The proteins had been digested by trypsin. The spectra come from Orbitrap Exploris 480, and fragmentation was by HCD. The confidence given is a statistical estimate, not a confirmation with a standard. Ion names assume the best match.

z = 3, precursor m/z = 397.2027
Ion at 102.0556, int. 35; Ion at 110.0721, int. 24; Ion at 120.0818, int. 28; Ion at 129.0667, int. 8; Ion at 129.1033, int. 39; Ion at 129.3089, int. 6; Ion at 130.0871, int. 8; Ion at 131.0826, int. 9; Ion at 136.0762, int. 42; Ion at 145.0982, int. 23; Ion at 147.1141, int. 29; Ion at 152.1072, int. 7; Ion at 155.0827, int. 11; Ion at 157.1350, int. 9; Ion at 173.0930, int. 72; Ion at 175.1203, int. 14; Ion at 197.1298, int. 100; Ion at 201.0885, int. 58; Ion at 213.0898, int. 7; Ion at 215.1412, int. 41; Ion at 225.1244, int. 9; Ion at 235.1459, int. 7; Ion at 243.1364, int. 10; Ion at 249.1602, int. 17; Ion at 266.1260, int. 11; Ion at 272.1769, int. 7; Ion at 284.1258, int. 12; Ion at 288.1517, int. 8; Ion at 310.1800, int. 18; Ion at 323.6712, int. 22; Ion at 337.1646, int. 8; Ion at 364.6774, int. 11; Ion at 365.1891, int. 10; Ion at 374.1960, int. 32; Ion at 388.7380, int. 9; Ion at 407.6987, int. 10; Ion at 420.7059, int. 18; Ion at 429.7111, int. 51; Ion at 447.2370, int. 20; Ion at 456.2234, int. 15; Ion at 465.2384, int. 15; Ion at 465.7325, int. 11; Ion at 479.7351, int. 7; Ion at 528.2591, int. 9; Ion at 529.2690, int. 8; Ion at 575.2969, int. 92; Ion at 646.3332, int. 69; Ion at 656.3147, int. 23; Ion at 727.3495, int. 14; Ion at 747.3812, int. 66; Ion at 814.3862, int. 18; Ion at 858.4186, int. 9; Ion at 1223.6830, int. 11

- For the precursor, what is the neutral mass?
  Taking the proton mass 1.00728 off the m/z and then multiplying by 3 gives 1188.586 Da.

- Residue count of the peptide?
  11 amino acid residues.

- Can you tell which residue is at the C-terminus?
  Lysine (K)

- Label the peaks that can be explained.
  {"147.1141": "y1", "310.1800": "y2", "447.2370": "y3", "575.2969": "y5", "288.1517": "y5^2", "646.3332": "y6", "323.6712": "y6^2", "747.3812": "y7", "374.1960": "y7^2", "243.1364": "b2", "129.1033": "y1-18", "130.0871": "y1-17", "365.1891": "y7-18^2", "858.4186": "y8-18", "429.7111": "y8-18^2", "225.1244": "b2-18", "102.0556": "a1", "215.1412": "a2", "129.0667": "internal-AG", "145.0982": "internal-TA-28", "155.0827": "internal-TA-18", "173.0930": "internal-TA", "201.0885": "internal-AE", "266.1260": "internal-GAH", "337.1646": "internal-AGAH", "110.0721": "immonium H", "136.0762": "immonium Y"}

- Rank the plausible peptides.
  ELAETAGAHYK
Reliability: firm
Alternative assignments: none close

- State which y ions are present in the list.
  y1, y2, y3, y5, y6 and y7.

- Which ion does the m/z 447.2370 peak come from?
  It is y3 at m/z 447.2370: the last 3 residues (HYK), charge 1+.

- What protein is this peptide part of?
  Protein translocase subunit SecA (secA, A0A4P6HRF0, Solidesulfovibrio carbinolicus), residues 694 to 704.

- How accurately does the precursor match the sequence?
  The deviation from the calculated m/z of 397.1998 is +7.4 ppm.